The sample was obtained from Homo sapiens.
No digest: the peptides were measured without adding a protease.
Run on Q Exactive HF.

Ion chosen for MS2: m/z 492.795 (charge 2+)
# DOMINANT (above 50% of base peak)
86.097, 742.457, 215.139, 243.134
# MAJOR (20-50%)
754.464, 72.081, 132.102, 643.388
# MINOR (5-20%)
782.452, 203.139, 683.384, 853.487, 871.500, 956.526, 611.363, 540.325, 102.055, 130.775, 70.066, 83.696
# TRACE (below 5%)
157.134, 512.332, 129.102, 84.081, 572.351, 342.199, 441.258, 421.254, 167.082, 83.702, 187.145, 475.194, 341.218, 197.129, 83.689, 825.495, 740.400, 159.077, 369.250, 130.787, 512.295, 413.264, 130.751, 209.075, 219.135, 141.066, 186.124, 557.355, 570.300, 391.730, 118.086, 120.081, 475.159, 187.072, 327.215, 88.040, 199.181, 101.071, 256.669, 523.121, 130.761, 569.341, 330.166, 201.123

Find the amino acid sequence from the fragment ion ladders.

At charge 2+, a precursor m/z of 492.795 gives a neutral mass of 983.575 Da.

y ladder, read from the C-terminal end, beginning with water plus a proton (19.018):
y1 132.102: +113.084 = L/I
y2 203.139: +71.037 = A
y 572.351: +369.212 = a gap, not read here
y 643.388: +71.037 = A
y 742.457: +99.069 = V
y 871.500: +129.043 = E
Beyond the last y ion, up to the whole peptide (MH+): 113.08 = L/I

b series, read from the N-terminus, beginning at a proton (1.007):
b2 243.134: +242.127 = possibly E + L/I, or K + N (order not shown)
b3 342.199: +99.065 = V
b5 569.341: +227.142 = possibly A + R, or L/I + N, or Q + V (order not shown)
b6 683.384: +114.043 = N
b7 782.452: +99.068 = V
b8 853.487: +71.035 = A
MH+ less water exceeds the last b ion by 113.09, corresponding to L/I

The complement of y 572.351 lies 156.10 from b 569.341: R

The peptide in the match is LEVARNVAL, at 983.576 Da by calculation. Note that the steps do not separate L from I.

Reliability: 99%
Peak labels:
immonium V: 72.081
immonium L/I: 86.097
immonium E: 102.055
y1+: 132.102
y2+: 203.139
a2+: 215.139
b2+: 243.134
int VAR: 327.215
b3+: 342.199
b7++: 391.730
int VARN: 441.258
b5+: 569.341
y5+: 572.351
y6+: 643.388
b6+: 683.384
y7+: 742.457
b7+: 782.452
a8+: 825.495
b8+: 853.487
y8+: 871.500